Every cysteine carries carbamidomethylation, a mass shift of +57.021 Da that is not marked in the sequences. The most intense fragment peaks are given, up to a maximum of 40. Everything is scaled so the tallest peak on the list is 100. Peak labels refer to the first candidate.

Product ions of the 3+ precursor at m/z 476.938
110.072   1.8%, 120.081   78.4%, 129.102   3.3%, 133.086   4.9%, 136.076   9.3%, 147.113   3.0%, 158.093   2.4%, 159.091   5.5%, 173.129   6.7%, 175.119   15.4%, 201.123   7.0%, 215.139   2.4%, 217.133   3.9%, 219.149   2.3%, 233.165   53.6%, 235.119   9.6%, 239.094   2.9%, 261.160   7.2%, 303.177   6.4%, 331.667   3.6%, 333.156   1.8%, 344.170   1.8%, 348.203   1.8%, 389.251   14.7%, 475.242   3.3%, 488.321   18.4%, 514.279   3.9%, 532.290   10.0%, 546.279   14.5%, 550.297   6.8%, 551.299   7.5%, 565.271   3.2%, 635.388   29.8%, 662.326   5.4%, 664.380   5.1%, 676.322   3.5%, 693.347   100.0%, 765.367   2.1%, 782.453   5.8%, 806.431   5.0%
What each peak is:
| m/z | ion |
|---|---|
| 110.072 | immonium H |
| 120.081 | immonium F |
| 158.093 | y1-NH3 |
| 173.129 | int(VT-CO) |
| 175.119 | y1 |
| 201.123 | int(VT) |
| 215.139 | int(IT) |
| 235.119 | b2 |
| 348.203 | b3 |
| 389.251 | y3 |
| 488.321 | y4 |
| 532.290 | b5-H2O |
| 550.297 | b5 |
| 635.388 | y5 |
| 782.453 | y6 |
Rank 1: PHITTPFFVTLR
Match probability: 99%
Next best: none
PTMs: none; Formula: C69H105N17O16; Calculated monoisotopic mass: 1427.7925 Da; Intensity explained: 44%; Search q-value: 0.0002; Protein match: Uncharacterized protein (Tb08.26E13.134, Q57X30); Location: 2-13; Species: Trypanosoma brucei; Residues the ladder does not order: P1-H2, T10-L11

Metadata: Derived from Trypanosoma brucei. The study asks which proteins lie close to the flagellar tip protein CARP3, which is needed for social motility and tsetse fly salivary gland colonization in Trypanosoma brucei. Sample details: material: cells; time: bloodstream form. enzyme=trypsin. These spectra were measured on Q Exactive. Multiply charged fragments may be listed at their singly charged m/z, since the data were charge-deconvoluted.